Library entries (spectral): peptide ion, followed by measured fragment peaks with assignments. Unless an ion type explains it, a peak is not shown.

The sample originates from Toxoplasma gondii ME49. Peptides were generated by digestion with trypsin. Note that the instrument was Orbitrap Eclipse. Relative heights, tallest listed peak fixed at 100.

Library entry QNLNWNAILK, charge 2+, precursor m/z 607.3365
86.096 | 73 <immonium L/I>
101.071 | 21 <a1+>
129.102 | 45 <y1-H2O+>
130.086 | 30 <y1-NH3+>
147.113 | 66 <y1+>
159.092 | 11 <immonium W>
225.099 | 21 <b2-H2O+>
226.082 | 37 <b2-NH3+>
228.135 | 26 <internal-NL>
242.187 | 14 <y2-H2O+>
243.109 | 32 <b2+>
260.197 | 66 <y2+>
299.171 | 14 <internal-NAI>
301.132 | 18 <internal-NW>
339.166 | 18 <b3-NH3+>
372.167 | 14 <internal-WNA>
373.282 | 14 <y3+>
412.259 | 13 <internal-NAIL>
444.318 | 28 <y4+>
452.229 | 17 <b4-H2O+>
485.253 | 15 <internal-WNAI>
486.210 | 23 <internal-NWNA>
558.361 | 61 <y5+>
598.336 | 90 <precursor-H2O++>
744.440 | 81 <y6+>
752.347 | 16 <b6-H2O+>
823.392 | 62 <b7-H2O+>
824.373 | 24 <b7-NH3+>
841.461 | 16 <y7-NH3+>
858.485 | 100 <y7+>
936.469 | 39 <b8-H2O+>
971.570 | 51 <y8+>
Assignment confidence: 0.99

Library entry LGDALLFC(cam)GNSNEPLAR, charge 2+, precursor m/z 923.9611
175.119 | 5 <y1+>
244.092 | 4 <internal-NE>
246.156 | 5 <y2+>
286.139 | 14 <b3+>
298.213 | 5 <internal-ALL>
329.184 | 10 <a4+>
357.177 | 21 <b4+>
442.267 | 13 <a5+>
452.252 | 4 <b5-H2O+>
456.293 | 21 <y4+>
470.261 | 18 <b5+>
583.339 | 4 <b6+>
699.379 | 5 <y6+>
786.413 | 8 <y7+>
900.451 | 7 <y8+>
957.476 | 35 <y9+>
1100.485 | 5 <y10-NH3+>
1117.505 | 62 <y10+>
1247.553 | 8 <y11-NH3+>
1264.574 | 100 <y11+>
1377.656 | 59 <y12+>
1490.732 | 9 <y13+>
Assignment confidence: 0.99